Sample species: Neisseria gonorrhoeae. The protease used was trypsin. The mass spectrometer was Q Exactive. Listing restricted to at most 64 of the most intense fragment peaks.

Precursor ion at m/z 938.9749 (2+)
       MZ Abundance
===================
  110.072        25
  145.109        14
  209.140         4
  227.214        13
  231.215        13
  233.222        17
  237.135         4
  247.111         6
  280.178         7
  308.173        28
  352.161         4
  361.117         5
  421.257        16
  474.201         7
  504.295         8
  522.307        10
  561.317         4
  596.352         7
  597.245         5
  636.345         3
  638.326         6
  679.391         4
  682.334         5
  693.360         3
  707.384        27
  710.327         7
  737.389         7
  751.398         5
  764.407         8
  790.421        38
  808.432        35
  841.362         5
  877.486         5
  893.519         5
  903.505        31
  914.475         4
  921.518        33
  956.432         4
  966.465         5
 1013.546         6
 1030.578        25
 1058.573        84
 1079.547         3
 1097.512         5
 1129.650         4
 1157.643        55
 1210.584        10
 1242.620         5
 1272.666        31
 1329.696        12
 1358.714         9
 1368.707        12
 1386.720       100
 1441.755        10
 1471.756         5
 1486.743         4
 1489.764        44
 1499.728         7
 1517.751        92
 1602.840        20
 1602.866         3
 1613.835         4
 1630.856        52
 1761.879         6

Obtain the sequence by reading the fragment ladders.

The precursor, m/z 938.9749 with charge state 2+, has neutral mass 1875.935 Da.

b series, N-terminal residue first, counted from a proton (1.007):
b1 308.173: +307.166 = Y with the terminal +144.10
b2 421.257: +113.084 = L/I
b3 522.307: +101.050 = T
b5 707.384: +185.077 = a gap that fits A + N, or G + Q (order open)
b6 808.432: +101.048 = T
b7 921.518: +113.086 = L/I
b8 1058.573: +137.055 = H
b9 1157.643: +99.070 = V
b10 1272.666: +115.023 = tentatively D
b11 1329.696: +57.030 = G
b12 1386.720: +57.024 = G
b13 1517.751: +131.031 = M
b15 1761.879: +244.128 = a gap that fits F + P, or L/I + M (order open)
Last b -> MH+ - H2O (whole peptide): 97.05 = P

Together the steps give (itraq4)-YLT(185.077 Da)TLHV(115.023 Da)GGM(244.128 Da)P, with each open stretch written as its mass. L stands for leucine or isoleucine, which have the same mass.

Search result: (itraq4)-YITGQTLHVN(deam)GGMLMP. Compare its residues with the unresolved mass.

185.077: GQ, 185.080 by calculation
115.023: N(deam), 115.027 by calculation
244.128: LM, 244.125 by calculation
Peptide mass: 1875.934 Da (calculated).

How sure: 0.98
Peak assignments:
1386.720,b12
1517.751,b13
1058.573,b8
1157.643,b9
1489.764,a13
790.421,b6-H2O
808.432,b6
921.518,b7
903.505,b7-H2O
1272.666,b10
308.173,b1
707.384,b5
1030.578,a8
110.072,H immonium
421.257,b2
145.109,intact tag
1329.696,b11
1368.707,b12-H2O
522.307,b3
1358.714,a12
504.295,b3-H2O
280.178,a1
247.111,y2
1761.879,b15
893.519,a7
361.117,internal-N(deam)GGM
237.135,internal-HV
1129.650,a9
561.317,b4-H2O
956.432,y9
679.391,a5
352.161,internal-HVN(deam)
209.140,internal-HV-CO